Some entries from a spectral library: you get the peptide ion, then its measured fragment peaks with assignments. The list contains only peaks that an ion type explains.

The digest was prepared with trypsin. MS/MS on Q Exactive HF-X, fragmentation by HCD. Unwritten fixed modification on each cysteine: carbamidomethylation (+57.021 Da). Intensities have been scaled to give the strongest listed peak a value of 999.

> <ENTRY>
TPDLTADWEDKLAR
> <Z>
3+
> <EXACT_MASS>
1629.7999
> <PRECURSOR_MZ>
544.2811
M/Z | RA | label
159.094 | 409 | imm W
171.115 | 756 | a2
175.122 | 484 | y1
199.111 | 347 | b2
314.138 | 338 | b3
359.245 | 326 | y3
459.252 | 525 | y7^2+
487.343 | 321 | y4
510.598 | 916 | y13^3+
516.765 | 236 | y8^2+
552.287 | 379 | y9^2+
602.371 | 538 | y5
602.810 | 999 | y10^2+
659.354 | 546 | y11^2+
716.866 | 758 | y12^2+
731.414 | 402 | y6
765.395 | 245 | y13^2+
1032.528 | 370 | y8
1103.573 | 249 | y9
$$$$
Confidence in the match: 99%

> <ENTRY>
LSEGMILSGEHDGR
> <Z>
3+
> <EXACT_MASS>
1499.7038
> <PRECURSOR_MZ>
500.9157
M/Z | RA | label
102.057 | 165 | imm E
104.055 | 125 | imm M
173.131 | 428 | a2
175.122 | 490 | y1
183.116 | 143 | b2-H2O
187.074 | 135 | int(EG)
189.072 | 97 | int(GM)
189.090 | 113 | int(SE-CO)
199.074 | 59 | int(SE-H2O)
201.126 | 303 | b2
217.085 | 110 | int(SE)
217.140 | 119 | int(MI-CO)
232.144 | 390 | y2
245.136 | 55 | int(MI)
256.096 | 58 | int(SEG-H2O)
274.107 | 339 | int(SEG)
300.105 | 60 | int(EGM-H2O)
302.157 | 171 | int(GMI)
312.161 | 63 | b3-H2O
318.117 | 201 | int(EGM)
335.653 | 62 | y6^2+
347.174 | 84 | y3
379.170 | 199 | y7^2+
405.149 | 148 | int(SEGM)
435.713 | 287 | y8^2+
484.230 | 162 | y4
492.253 | 176 | y9^2+
518.236 | 61 | b5
586.291 | 129 | y11^2+
613.282 | 72 | y5
670.300 | 402 | y6
694.326 | 87 | y13^2+
757.335 | 999 | y7
870.419 | 841 | y8
983.503 | 268 | y9
1171.567 | 61 | y11
$$$$
Confidence in the match: 99%

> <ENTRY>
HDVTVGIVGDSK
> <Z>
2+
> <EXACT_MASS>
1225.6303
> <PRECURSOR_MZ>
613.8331
M/Z | RA | label
110.073 | 999 | imm H
129.104 | 368 | y1-H2O
130.088 | 160 | y1-NH3
147.115 | 343 | y1
234.148 | 535 | y2
253.097 | 829 | b2
327.208 | 201 | int(GIVG)
334.154 | 170 | b3-H2O
352.167 | 232 | b3
406.201 | 244 | y4
435.204 | 133 | b4-H2O
505.269 | 240 | y5
604.831 | 141 | p-H2O^2+
609.304 | 112 | b6
675.376 | 269 | y7
722.393 | 173 | b7
774.447 | 120 | y8
875.496 | 250 | y9
974.565 | 302 | y10
1089.598 | 272 | y11
$$$$
Confidence in the match: 99%

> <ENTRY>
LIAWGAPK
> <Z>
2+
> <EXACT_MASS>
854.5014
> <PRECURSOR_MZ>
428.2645
M/Z | RA | label
129.104 | 126 | y1-H2O
130.088 | 51 | y1-NH3
147.115 | 121 | y1
199.183 | 999 | a2
226.122 | 238 | int(GAP)
227.179 | 165 | b2
244.169 | 110 | y2
372.230 | 27 | y4
558.313 | 24 | y5
629.350 | 133 | y6
$$$$
Confidence in the match: 99%

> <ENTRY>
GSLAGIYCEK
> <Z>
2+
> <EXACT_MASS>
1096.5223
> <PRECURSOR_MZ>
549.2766
M/Z | RA | label
102.057 | 87 | imm E
129.104 | 205 | y1-H2O
130.088 | 116 | y1-NH3
136.078 | 838 | imm Y
147.115 | 202 | y1
240.138 | 849 | b3-H2O
242.153 | 68 | int(LAG)
258.149 | 379 | b3
276.160 | 123 | y2
301.193 | 132 | a4
329.187 | 89 | b4
436.191 | 324 | y3
599.259 | 568 | y4
769.365 | 999 | y6
840.404 | 656 | y7
$$$$
Confidence in the match: 99%

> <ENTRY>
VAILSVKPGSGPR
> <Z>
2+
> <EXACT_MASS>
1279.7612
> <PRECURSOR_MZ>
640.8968
M/Z | RA | label
171.115 | 423 | b2
175.121 | 439 | y1
284.201 | 729 | b3
499.301 | 449 | y10^2+
555.843 | 366 | y11^2+
570.308 | 999 | y6
591.364 | 225 | y12^2+
698.405 | 500 | y7
797.471 | 289 | y8
884.508 | 871 | y9
997.595 | 408 | y10
$$$$
Confidence in the match: 99%